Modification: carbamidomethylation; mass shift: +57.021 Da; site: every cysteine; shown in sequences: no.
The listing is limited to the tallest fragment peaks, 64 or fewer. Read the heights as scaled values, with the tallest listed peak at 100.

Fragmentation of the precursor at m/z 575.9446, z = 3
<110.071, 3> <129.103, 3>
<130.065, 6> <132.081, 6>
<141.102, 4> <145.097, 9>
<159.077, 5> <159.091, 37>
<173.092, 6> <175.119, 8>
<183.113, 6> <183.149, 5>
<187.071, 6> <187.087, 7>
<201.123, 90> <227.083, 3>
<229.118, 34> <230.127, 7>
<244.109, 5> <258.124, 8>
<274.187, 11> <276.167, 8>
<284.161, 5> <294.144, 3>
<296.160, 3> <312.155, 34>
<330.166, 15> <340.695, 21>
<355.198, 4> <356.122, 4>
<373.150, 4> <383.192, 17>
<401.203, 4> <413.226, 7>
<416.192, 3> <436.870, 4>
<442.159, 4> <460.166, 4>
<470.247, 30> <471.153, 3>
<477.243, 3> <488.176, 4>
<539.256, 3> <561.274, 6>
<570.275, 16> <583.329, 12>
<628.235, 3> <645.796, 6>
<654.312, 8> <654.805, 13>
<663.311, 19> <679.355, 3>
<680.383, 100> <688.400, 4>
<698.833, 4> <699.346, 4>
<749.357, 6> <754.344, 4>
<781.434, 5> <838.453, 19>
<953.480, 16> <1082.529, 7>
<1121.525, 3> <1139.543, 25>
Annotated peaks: {"175.119": "y1 +R", "276.167": "y2 +T", "413.226": "y3 +H", "470.247": "y4 +G", "583.329": "y5 +L", "680.383": "y6 +P", "340.695": "y6²⁺", "781.434": "y7 +T", "838.453": "y8 +G", "953.480": "y9 +D", "477.243": "y9²⁺", "1082.529": "y10 +E", "1139.543": "y11 +G", "570.275": "y11²⁺", "663.311": "y12²⁺ +W", "698.833": "y13²⁺ +A", "749.357": "y14²⁺ +T", "229.118": "b2 +DL", "330.166": "b3 +T", "401.203": "b4 +A", "1121.525": "y11-H2O", "561.274": "y11-H2O²⁺", "654.312": "y12-H2O²⁺", "654.805": "y12-NH3²⁺", "312.155": "b3-H2O", "383.192": "b4-H2O", "201.123": "a2", "145.097": "internal-TA-CO", "159.077": "internal-GT", "173.092": "internal-TA", "187.071": "internal-GE", "230.127": "internal-AW-CO", "244.109": "internal-WG", "258.124": "internal-AW", "373.150": "internal-WGE", "416.192": "internal-TAWG", "488.176": "internal-WGED", "110.071": "immonium H", "159.091": "immonium W"}
Leading candidate: DLTAWGEDGTPLGHTR
Probability: 0.99
Formula: C74H112N22O26 | Calculated monoisotopic mass: 1724.8118 Da | Explained intensity: 85%

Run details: Organism: Homo sapiens. Precursor fragmentation: HCD.